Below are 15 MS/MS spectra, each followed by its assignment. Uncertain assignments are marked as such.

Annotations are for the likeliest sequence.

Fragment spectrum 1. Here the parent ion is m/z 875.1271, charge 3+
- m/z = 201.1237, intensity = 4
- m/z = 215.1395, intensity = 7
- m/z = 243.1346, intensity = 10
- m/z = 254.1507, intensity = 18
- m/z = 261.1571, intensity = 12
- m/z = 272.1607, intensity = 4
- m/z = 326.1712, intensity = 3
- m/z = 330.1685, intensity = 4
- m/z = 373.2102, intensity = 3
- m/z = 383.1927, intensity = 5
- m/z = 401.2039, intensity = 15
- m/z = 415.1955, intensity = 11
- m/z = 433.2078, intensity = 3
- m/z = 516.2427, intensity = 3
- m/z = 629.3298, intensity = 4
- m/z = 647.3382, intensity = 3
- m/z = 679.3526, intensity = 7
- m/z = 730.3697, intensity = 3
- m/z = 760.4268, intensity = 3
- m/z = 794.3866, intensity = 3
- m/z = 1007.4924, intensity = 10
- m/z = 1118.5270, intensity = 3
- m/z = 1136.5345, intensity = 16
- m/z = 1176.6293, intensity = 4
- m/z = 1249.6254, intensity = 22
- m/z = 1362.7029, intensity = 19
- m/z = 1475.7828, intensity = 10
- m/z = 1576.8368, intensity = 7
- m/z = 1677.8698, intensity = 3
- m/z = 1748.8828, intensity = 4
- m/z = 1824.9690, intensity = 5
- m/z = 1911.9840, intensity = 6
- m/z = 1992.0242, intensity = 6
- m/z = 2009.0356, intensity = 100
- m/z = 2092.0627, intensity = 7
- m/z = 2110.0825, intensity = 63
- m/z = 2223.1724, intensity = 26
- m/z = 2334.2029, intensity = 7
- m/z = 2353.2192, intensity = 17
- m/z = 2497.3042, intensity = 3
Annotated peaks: y18 (2009.0356), y19 (2110.0825), y20 (2223.1724), y11 (1249.6254), y12 (1362.7029), b3-H2O (254.1507), y10 (1136.5345), b4 (401.2039), y3 (261.1571), int IE (243.1346), y13 (1475.7828), y9 (1007.4924), y21-H2O (2334.2029), int IT (215.1395), y14 (1576.8368), y6 (679.3526), y19-H2O (2092.0627), y18-NH3 (1992.0242), y17 (1911.9840), b4-H2O (383.1927), b3 (272.1607), int SI (201.1237), int SIE (330.1685), a4 (373.2102), y7 (794.3866), y15 (1677.8698), int TPSF (433.2078), int PSFTTL (647.3382), y10-H2O (1118.5270)
Possible peptides:
1. ASIEITPSFTTLLIENVDRFDGGK: confident
Chemical formula: C117H187N29O39 | Protein: Titin isoform X1 (ttn.2, A0AC58GHF7) | Protein positions: 20604-20627 | Taxon: Danio rerio

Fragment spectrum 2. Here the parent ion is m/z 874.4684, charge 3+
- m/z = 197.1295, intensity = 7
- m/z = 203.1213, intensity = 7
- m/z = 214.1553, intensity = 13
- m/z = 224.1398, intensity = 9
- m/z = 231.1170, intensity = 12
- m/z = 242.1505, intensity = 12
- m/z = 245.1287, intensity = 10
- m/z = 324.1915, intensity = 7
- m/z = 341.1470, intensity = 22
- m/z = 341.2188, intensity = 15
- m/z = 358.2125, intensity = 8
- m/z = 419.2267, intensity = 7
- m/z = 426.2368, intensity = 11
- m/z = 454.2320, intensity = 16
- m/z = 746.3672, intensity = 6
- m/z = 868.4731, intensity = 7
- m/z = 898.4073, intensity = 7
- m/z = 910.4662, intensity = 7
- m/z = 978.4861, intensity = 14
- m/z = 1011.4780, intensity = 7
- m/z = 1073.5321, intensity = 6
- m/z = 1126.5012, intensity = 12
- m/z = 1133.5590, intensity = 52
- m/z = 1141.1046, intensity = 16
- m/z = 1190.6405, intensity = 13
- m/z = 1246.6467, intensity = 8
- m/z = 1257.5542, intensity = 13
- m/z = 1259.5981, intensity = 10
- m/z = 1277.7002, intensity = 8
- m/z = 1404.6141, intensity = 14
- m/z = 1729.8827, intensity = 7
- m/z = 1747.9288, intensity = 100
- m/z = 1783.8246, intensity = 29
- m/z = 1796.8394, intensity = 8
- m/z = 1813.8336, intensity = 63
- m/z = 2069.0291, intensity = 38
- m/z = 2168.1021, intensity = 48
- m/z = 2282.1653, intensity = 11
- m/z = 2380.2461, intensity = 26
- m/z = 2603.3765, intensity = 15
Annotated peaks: y19 (2168.1021), y18 (2069.0291), y21 (2380.2461), int PQD (341.1470), y20(2+) (1141.1046), b3 (341.2188), y17(2+) (978.4861), y21(2+) (1190.6405), a2 (214.1553), b2 (242.1505), y11 (1259.5981), b2-H2O (224.1398), b3-NH3 (324.1915), y8 (910.4662), y4 (419.2267), precursor-H2O(3+) (868.4731), y9 (1073.5321)
Possible peptides:
1. QLVIVITRPQDVGEYTYQVANSK: probable
Chemical formula: C117H189N31O37 | Protein: Titin isoform X1 (ttn.1, A0AC58GHJ4) | Protein positions: 2103-2125 | Taxon: Danio rerio

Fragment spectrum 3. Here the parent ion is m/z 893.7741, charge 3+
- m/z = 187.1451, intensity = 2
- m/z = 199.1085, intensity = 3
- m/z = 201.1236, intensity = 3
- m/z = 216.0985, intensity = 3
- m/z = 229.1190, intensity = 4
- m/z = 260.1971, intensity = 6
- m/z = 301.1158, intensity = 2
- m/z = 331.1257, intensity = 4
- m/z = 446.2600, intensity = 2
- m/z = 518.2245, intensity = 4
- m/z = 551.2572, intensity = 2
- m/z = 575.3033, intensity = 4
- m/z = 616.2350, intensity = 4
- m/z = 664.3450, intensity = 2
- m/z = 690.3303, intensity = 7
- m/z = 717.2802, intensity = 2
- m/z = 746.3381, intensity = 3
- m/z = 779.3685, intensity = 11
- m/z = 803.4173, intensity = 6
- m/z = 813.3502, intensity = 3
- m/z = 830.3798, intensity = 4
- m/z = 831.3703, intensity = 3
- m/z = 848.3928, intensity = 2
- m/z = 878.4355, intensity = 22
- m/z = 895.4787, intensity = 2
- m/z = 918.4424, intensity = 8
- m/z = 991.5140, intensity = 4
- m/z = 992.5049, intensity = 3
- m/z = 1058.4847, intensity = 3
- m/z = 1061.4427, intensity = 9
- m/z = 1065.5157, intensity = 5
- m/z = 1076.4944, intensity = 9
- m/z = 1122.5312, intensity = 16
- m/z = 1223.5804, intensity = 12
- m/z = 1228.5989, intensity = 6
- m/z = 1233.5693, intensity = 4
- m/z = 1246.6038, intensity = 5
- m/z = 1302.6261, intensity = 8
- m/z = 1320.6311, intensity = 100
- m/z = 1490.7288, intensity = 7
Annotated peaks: y12 (1320.6311), y10 (1122.5312), y11 (1223.5804), b10 (1076.4944), y8 (918.4424), y12-H2O (1302.6261), y14 (1490.7288), y6 (690.3303), y7 (803.4173), b12-H2O (1228.5989), y2 (260.1971), y9 (1065.5157), b12 (1246.6038), b8-H2O (830.3798), int LD (229.1190), b6-H2O (616.2350), int PTGFD (518.2245), b3 (331.1257), y5 (575.3033), b10-H2O (1058.4847), int PT (199.1085), int LD-CO (201.1236), b2 (216.0985), int NDA (301.1158), b7-H2O (717.2802), y4 (446.2600)
Possible peptides:
1. TNDATMTILDIGLPTGFDIDEADLK: confident
Chemical formula: C116H187N27O43S | Protein: Complement C3 (c3a.2, Q3MU74) | Protein positions: 1384-1408 | Taxon: Danio rerio

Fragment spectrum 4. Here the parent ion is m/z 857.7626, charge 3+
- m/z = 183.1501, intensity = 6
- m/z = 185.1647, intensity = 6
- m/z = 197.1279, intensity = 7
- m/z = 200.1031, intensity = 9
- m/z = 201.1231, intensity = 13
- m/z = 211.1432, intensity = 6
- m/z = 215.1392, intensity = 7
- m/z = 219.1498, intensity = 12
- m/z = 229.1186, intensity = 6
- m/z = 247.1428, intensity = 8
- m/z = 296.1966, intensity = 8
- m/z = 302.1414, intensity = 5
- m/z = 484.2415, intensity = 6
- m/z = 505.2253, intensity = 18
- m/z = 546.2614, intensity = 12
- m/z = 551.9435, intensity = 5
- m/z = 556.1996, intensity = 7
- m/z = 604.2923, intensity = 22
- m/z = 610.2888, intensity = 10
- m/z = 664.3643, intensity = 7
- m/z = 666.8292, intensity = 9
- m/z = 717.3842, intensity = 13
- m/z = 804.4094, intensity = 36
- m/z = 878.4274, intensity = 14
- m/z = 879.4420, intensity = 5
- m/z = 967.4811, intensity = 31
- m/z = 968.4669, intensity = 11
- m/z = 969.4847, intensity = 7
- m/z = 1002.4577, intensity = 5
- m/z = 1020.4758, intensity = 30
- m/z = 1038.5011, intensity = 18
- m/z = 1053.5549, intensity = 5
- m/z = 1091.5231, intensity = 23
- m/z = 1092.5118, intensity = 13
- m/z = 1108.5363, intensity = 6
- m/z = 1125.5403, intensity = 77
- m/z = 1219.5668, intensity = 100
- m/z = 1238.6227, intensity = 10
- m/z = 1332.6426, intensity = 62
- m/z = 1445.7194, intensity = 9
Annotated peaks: nothing assigned
Possible peptides: no peptide assigned

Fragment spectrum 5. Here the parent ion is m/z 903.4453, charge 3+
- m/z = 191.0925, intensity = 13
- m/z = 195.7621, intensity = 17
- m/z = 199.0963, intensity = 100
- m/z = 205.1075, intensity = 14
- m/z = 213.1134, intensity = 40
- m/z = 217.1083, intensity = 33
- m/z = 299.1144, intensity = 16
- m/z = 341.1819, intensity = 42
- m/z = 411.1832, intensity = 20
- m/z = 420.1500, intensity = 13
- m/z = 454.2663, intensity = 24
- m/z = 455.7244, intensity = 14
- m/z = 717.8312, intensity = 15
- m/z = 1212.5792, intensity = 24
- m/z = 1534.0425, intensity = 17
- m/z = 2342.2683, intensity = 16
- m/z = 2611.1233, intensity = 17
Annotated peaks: nothing assigned
Possible peptides: none found

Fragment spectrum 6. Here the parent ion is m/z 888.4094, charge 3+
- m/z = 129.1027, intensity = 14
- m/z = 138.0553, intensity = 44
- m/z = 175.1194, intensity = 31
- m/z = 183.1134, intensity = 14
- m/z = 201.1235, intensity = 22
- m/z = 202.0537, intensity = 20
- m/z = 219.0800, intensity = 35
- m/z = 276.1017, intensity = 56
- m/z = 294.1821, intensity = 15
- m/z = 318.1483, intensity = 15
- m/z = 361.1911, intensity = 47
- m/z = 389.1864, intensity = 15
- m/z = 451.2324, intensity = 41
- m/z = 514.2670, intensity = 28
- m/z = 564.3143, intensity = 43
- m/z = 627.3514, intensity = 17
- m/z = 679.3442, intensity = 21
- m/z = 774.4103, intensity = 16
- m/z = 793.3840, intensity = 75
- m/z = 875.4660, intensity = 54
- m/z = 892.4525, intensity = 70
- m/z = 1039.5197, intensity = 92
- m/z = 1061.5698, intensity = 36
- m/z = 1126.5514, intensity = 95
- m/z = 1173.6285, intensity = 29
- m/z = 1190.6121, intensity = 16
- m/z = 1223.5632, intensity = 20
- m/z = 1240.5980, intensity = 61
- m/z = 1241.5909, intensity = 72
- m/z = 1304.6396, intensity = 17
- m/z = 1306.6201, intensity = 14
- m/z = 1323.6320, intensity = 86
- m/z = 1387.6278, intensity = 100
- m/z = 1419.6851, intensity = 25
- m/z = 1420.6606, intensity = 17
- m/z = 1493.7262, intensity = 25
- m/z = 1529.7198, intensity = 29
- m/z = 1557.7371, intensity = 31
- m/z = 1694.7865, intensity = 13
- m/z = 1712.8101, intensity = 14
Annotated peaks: nothing assigned
Possible peptides: unidentified

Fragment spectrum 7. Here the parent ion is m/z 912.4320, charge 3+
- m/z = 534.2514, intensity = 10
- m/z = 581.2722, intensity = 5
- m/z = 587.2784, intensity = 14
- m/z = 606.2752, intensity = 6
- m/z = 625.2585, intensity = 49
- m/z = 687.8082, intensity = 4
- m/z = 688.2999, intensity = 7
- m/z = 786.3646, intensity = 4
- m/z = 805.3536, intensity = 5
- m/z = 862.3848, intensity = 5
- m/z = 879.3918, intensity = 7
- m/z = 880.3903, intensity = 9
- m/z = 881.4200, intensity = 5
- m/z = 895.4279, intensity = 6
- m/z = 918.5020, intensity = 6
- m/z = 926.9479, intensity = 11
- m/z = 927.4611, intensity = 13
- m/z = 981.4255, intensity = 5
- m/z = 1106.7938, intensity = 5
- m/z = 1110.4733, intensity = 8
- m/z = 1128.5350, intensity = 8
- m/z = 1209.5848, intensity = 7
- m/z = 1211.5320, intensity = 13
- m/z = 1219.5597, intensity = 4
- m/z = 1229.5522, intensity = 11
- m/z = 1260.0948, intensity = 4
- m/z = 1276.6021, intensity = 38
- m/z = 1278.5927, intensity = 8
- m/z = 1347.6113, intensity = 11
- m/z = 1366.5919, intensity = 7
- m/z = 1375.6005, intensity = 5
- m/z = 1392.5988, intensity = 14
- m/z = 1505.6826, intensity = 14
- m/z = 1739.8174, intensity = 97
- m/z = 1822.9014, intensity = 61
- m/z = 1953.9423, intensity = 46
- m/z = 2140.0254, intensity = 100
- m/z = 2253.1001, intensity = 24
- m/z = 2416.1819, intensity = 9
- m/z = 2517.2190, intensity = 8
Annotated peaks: nothing assigned
Possible peptides: none found

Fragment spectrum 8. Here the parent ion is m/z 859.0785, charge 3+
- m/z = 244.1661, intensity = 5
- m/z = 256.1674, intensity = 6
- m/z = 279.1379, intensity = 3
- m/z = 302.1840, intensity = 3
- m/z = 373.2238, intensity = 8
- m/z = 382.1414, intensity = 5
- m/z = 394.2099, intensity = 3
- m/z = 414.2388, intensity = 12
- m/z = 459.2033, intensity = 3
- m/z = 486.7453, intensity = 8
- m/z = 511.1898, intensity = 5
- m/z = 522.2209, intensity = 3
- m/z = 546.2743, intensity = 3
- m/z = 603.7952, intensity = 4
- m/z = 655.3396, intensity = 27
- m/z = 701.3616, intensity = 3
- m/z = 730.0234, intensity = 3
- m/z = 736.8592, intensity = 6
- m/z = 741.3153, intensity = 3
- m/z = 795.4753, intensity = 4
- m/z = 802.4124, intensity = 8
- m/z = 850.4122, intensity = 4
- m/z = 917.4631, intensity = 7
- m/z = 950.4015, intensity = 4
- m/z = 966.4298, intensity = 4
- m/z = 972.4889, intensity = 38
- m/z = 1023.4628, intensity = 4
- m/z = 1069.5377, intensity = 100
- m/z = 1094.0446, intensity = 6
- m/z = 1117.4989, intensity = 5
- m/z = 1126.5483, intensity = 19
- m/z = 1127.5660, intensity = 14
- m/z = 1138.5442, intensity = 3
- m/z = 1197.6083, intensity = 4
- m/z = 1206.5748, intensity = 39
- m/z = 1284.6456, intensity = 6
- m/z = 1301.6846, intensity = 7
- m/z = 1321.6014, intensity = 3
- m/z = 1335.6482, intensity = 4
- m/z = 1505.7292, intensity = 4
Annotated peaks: nothing assigned
Possible peptides: no reliable match

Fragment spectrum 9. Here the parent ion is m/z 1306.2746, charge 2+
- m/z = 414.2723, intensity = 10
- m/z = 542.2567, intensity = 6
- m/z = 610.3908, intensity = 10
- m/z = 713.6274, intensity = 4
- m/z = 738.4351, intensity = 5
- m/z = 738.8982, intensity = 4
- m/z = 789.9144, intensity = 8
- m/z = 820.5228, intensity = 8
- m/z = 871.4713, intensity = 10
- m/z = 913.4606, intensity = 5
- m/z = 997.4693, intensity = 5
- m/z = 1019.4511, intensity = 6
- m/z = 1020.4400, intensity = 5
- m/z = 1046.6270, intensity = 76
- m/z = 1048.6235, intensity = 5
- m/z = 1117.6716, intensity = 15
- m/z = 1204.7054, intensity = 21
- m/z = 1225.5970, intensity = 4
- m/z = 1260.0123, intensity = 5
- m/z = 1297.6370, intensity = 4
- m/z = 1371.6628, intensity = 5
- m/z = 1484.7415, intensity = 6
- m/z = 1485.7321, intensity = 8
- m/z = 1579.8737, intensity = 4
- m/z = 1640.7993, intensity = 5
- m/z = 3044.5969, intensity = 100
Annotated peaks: nothing assigned
Possible peptides: no confident match

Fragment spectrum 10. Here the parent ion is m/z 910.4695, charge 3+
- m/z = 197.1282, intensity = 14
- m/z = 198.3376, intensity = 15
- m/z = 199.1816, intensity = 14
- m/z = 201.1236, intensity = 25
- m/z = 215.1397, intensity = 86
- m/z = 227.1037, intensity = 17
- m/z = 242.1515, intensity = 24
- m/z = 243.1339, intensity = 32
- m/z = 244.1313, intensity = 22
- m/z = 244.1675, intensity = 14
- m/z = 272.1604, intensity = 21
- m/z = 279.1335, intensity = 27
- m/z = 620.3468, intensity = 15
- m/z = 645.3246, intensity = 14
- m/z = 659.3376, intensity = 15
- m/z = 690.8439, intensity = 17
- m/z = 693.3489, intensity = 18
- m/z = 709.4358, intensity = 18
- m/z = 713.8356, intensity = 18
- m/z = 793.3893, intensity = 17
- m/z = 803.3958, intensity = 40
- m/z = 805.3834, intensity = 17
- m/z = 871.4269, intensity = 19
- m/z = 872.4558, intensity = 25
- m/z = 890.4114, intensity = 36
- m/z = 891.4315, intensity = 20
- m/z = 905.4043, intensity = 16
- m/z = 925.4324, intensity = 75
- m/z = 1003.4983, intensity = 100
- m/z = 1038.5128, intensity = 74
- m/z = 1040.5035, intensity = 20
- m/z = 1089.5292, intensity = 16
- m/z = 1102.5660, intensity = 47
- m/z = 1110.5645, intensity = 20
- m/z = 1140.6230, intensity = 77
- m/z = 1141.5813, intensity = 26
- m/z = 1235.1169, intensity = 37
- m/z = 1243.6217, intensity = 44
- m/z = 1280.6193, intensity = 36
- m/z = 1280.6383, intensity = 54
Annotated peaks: y8 (1003.4983), b10 (1038.5128), b12 (1280.6383), y9 (1102.5660), y6 (803.3958), y7 (890.4114)
Possible peptides:
1. VLAC(cam)HGLDATLEVFTVLSEEEIQR: probable
Chemical formula: C119H193N31O40S | Protein: WD repeat-containing protein 3 isoform X1 (wdr3, A0AC58GD80) | Protein positions: 288-311 | Taxon: Danio rerio

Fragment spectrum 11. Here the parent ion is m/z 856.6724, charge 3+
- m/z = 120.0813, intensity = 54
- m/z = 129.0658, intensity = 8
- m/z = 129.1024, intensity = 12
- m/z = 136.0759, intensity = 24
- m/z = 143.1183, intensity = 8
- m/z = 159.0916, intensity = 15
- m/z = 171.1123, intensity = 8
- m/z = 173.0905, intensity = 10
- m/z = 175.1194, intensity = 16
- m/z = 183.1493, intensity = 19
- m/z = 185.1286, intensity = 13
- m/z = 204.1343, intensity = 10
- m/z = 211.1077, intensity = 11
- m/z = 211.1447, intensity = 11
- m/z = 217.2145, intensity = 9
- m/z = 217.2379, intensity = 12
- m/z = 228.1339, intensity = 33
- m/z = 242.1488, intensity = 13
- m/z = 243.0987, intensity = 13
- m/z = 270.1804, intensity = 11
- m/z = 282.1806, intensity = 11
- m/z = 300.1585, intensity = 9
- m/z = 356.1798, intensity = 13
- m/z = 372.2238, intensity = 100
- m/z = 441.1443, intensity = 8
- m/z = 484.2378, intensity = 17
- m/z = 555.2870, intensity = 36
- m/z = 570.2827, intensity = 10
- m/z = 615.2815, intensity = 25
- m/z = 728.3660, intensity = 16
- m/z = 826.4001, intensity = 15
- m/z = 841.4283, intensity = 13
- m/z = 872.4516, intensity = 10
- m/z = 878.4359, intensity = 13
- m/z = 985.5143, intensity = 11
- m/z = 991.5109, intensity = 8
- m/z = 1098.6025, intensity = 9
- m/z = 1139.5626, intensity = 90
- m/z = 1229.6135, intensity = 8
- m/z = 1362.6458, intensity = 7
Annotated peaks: nothing assigned
Possible peptides: no peptide assigned

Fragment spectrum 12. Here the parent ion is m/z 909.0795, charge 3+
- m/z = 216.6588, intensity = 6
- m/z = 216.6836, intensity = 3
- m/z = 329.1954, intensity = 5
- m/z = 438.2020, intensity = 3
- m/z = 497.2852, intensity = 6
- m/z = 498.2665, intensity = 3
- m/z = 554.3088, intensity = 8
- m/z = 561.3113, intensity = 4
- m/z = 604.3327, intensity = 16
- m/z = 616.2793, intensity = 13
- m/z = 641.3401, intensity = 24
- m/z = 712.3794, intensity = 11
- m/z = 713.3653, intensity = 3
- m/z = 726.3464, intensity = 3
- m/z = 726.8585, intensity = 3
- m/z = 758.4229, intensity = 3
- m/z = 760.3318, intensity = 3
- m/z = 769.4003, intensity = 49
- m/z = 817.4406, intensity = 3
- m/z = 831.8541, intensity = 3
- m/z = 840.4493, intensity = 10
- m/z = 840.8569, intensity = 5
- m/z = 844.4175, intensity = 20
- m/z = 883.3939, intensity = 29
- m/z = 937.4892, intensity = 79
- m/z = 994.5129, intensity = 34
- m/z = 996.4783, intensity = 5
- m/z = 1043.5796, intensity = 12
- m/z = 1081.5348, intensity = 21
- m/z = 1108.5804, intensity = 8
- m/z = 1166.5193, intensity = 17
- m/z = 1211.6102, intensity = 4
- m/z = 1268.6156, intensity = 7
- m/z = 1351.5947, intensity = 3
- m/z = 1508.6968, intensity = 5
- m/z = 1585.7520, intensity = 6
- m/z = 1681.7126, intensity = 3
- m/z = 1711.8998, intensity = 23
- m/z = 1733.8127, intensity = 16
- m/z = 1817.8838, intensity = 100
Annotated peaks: nothing assigned
Possible peptides: unassigned

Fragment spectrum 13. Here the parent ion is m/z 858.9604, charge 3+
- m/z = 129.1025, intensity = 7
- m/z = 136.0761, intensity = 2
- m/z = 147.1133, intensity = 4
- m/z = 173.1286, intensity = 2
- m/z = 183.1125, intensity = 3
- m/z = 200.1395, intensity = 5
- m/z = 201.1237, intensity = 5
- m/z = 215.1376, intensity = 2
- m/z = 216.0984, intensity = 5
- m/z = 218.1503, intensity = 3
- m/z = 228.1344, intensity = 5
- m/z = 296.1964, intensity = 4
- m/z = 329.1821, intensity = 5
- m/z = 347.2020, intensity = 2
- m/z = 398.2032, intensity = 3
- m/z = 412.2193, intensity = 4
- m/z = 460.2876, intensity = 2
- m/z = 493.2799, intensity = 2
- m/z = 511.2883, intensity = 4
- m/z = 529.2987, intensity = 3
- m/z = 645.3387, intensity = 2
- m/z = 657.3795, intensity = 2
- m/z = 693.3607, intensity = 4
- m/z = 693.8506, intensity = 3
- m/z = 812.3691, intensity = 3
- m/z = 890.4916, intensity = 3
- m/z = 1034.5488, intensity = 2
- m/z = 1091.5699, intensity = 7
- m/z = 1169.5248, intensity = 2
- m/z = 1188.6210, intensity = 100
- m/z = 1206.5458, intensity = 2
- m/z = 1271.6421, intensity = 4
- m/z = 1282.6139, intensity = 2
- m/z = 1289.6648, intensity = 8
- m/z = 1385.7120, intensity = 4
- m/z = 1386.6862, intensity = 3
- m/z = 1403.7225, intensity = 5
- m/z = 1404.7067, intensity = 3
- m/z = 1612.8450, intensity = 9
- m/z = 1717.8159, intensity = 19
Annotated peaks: nothing assigned
Possible peptides: unidentified

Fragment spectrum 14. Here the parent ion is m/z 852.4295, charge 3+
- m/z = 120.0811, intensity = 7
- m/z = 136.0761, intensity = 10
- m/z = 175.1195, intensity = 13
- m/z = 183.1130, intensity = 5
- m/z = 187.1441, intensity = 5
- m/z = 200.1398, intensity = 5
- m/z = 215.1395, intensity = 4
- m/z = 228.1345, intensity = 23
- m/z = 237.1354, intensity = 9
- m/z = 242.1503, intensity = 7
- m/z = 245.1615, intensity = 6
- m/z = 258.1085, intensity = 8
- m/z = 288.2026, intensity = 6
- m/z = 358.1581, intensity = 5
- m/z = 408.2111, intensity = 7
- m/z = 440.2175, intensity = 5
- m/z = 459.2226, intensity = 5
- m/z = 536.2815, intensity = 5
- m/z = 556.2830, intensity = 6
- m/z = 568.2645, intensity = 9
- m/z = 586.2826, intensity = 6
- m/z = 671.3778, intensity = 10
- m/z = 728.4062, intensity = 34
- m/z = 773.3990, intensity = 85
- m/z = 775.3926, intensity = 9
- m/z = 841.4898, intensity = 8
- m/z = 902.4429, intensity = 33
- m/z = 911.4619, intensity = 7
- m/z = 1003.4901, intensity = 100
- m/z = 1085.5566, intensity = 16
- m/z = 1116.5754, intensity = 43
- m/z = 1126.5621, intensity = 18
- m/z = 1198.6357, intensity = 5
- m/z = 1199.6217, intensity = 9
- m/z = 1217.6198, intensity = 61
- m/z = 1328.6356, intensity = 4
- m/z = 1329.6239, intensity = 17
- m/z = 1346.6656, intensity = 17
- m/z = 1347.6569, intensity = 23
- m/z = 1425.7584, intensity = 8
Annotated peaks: nothing assigned
Possible peptides: not identified

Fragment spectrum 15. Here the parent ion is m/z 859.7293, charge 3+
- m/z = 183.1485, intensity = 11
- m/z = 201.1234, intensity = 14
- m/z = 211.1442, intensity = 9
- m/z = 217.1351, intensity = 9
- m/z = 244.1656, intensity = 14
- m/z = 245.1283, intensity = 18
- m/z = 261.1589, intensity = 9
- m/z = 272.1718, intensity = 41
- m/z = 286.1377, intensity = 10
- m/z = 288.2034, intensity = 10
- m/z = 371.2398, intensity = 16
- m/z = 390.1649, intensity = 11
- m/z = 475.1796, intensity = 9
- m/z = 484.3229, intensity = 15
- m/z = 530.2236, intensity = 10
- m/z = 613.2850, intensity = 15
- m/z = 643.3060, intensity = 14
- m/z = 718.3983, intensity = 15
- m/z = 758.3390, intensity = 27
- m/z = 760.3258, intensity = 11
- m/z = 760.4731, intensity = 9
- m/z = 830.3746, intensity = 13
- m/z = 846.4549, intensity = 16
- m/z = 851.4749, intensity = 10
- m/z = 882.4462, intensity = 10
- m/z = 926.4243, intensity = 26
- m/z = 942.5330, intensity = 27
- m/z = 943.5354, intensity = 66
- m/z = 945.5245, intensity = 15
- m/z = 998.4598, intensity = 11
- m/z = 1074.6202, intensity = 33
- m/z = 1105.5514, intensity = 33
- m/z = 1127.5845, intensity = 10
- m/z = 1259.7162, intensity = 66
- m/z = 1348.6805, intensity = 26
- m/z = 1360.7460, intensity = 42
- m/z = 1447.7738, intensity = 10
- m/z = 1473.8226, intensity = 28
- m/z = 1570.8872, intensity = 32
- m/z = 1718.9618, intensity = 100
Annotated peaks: nothing assigned
Possible peptides: not identified

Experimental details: This one is from Danio rerio. Homogenized mandible tissue protein (200 µg) digested by FASP with LysC and trypsin, C18 desalted; nanoUPLC 180 min reversed-phase gradient on Q Exactive HF, positive ESI, Top15 data-dependent HCD. Proteins were cut into peptides with trypsin. Acquisition instrument: Q Exactive HF. Where isotope peaks gave a fragment's charge, it was converted to its singly charged m/z.